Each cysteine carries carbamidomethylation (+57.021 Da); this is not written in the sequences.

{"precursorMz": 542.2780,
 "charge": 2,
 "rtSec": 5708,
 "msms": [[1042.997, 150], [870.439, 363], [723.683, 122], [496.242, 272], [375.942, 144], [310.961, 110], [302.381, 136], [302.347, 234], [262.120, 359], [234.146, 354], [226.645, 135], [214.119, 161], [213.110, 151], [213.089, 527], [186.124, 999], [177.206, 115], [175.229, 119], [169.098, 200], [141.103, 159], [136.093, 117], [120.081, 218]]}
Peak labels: y2 (234.15), y4 (496.24), y7 (870.44), b2 (214.12), a2 (186.12), internal-FN (262.12), imm(F) (120.08)
Ranking:
* NVFNIFDSK: 90%
Modifications: none | Monoisotopic mass: 1082.5397 Da | Precursor error: +1.6 ppm | Backbone bonds with an ion: 3 of 8 | Species: Saccharomyces cerevisiae | Measured neutral mass: 1082.541 Da

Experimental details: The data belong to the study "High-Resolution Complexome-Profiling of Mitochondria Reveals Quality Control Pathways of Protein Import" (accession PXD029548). Source organism: Saccharomyces cerevisiae. Recorded for this sample: material: isolated mitochondria; extract: digitonin-solubilised protein complexes, blue native gel slice; fraction: gel slice 113. Proteolytic enzyme: trypsin. Data acquired on Orbitrap Exploris 480.